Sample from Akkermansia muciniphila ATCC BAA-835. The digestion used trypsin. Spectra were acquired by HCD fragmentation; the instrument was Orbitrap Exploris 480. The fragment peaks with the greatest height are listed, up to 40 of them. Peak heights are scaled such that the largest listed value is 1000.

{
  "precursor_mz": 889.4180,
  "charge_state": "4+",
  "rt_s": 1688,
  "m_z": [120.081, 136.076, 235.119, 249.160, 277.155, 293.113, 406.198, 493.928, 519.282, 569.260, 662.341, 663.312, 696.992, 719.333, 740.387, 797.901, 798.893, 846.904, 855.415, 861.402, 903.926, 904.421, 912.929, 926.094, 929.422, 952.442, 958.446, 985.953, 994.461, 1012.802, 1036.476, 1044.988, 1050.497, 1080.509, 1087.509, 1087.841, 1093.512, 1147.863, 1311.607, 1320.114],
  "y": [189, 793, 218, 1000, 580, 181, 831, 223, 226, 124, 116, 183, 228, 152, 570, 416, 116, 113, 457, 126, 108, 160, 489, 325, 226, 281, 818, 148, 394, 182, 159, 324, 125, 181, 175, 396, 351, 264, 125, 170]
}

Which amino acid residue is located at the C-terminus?
Arginine [R].

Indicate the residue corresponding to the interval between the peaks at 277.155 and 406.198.
For a gap of 129.043, the match is glutamate (E), with residue mass 129.043.

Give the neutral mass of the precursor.
M = (m/z − 1.00728) × 4 = 3553.643 Da.

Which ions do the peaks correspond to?
| m/z | ion |
|---|---|
| 662.341 | y11(2+) |
| 740.387 | y13(2+) |
| 493.928 | y13(3+) |
| 797.901 | y14(2+) |
| 855.415 | y15(2+) |
| 912.929 | y16(2+) |
| 994.461 | y17(2+) |
| 663.312 | y17(3+) |
| 1044.988 | y18(2+) |
| 696.992 | y18(3+) |
| 1080.509 | y19(2+) |
| 861.402 | y23(3+) |
| 1320.114 | y24(2+) |
| 926.094 | y25(3+) |
| 958.446 | y26(3+) |
| 1012.802 | y27(3+) |
| 1050.497 | y28(3+) |
| 1093.512 | y29(3+) |
| 1147.863 | y30(3+) |
| 277.155 | b2 |
| 406.198 | b3 |
| 519.282 | b4 |
| 846.904 | y15-NH3(2+) |
| 903.926 | y16-H2O(2+) |
| 904.421 | y16-NH3(2+) |
| 985.953 | y17-NH3(2+) |
| 1036.476 | y18-NH3(2+) |
| 1311.607 | y24-NH3(2+) |
| 249.160 | a2 |
| 235.119 | internal-PH |
| 293.113 | internal-YE |
| 569.260 | internal-YELY |
| 120.081 | F immonium |
| 136.076 | Y immonium |

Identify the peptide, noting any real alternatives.
IYELYPHGSTSFATYDDDGVTEEYRTGRGVR
How sure: confident

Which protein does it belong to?
Glycoside hydrolase family 31 (Amuc_1008, B2UQU9), residues 692 to 722.